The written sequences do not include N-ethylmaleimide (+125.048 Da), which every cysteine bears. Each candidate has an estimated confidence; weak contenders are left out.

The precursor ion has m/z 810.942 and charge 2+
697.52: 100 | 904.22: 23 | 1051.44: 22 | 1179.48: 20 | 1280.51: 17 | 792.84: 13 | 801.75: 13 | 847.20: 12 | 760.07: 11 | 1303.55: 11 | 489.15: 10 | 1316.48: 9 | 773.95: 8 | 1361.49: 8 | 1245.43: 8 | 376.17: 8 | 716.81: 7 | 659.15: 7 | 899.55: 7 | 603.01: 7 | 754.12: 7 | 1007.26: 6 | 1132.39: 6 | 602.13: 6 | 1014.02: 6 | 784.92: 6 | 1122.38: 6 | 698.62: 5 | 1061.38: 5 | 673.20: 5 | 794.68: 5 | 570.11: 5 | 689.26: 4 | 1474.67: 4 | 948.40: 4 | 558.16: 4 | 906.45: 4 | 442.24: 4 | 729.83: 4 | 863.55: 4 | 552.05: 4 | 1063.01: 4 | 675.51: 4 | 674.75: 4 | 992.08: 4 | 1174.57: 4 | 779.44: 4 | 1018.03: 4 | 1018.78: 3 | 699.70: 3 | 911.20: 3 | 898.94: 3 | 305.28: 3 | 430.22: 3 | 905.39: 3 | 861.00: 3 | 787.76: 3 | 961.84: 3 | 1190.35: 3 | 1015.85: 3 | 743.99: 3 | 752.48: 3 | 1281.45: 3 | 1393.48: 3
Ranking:
#1 INLTGAFNMTQAVLK (prob. 0.99)
Mods: none
Elemental formula: C72H121N19O21S
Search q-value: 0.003
Measured neutral mass: 1619.869 Da
Order not fixed by the main ion series: I1-N2, N8-M9, A12-V13
Peaks accounted for: [(430.22, "y4"), (442.24, "b4"), (558.16, "y5"), (570.11, "b6"), (659.15, "y6"), (689.26, "a7"), (697.52, "y13 2+"), (801.75, "precursor-H2O 2+"), (904.22, "y8"), (905.39, "y8 isotope"), (1051.44, "y9"), (1122.38, "y10"), (1179.48, "y11"), (1245.43, "b12-NH3"), (1280.51, "y12"), (1281.45, "y12 isotope"), (1361.49, "b13"), (1474.67, "b14")]

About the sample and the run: The proteins were cleaved with trypsin. Acquisition details: instrument Orbitrap Fusion Lumos, fragmentation CID. Low-resolution MS/MS; allow 0.5 m/z on fragment masses.